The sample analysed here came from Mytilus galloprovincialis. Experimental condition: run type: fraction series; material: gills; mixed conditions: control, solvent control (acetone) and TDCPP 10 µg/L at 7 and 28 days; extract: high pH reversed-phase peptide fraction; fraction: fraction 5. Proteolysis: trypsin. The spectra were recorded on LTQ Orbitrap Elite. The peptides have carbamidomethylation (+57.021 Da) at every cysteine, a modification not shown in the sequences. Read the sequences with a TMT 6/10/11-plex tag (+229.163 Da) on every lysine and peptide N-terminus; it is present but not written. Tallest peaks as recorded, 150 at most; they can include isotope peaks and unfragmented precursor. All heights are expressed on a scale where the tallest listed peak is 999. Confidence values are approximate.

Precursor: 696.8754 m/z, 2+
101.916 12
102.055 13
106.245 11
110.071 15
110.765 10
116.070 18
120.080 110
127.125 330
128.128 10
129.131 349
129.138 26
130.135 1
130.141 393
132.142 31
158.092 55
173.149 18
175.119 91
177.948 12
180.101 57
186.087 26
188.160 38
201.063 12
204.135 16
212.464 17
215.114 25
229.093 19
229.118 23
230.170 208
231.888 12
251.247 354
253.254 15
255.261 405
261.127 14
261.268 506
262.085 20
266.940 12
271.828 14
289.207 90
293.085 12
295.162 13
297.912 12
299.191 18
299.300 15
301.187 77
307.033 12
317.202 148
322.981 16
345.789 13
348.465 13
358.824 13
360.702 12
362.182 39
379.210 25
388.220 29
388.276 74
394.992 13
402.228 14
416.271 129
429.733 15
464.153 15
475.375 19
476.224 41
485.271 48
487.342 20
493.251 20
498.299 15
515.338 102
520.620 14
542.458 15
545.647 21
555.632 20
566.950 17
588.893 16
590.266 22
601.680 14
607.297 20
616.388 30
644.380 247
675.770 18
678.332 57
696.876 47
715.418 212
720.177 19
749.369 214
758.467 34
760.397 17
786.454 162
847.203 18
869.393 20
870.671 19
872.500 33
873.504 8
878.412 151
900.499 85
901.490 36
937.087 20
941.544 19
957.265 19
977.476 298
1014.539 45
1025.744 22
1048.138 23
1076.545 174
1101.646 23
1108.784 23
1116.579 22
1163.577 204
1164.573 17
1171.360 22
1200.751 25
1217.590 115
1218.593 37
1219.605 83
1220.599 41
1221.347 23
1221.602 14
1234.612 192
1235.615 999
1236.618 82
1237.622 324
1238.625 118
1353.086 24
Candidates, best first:
- SVVEAANNFGR (confidence 0.99)
Elemental formula: C57[13C]4H98N17[15N]O19; Explained intensity: 46%; Backbone bonds with an ion: 9 of 10; Taxon: Mytilus galloprovincialis; Neutral mass: 1391.736 Da
Assignments:
102.055 → imm(E)
120.080 → imm(F)
127.125 → reporter ion
128.128 → reporter ion
129.131 → reporter ion
129.138 → reporter ion
130.135 → reporter ion
130.141 → reporter ion
158.092 → y1-17
175.119 → y1
215.114 → y2-17
230.170 → cleaved tag
289.207 → a1
317.202 → b1
362.182 → y3-17
379.210 → y3
388.276 → a2
416.271 → b2
476.224 → y4-17
487.342 → a3
493.251 → y4
515.338 → b3
590.266 → y5-17
607.297 → y5
616.388 → a4
644.380 → b4
678.332 → y6
696.876 → precursor^2
715.418 → b5
749.369 → y7
786.454 → b6
872.500 → a7
873.504 → a7 M+1
878.412 → y8
900.499 → b7
977.476 → y9
1014.539 → b8
1076.545 → y10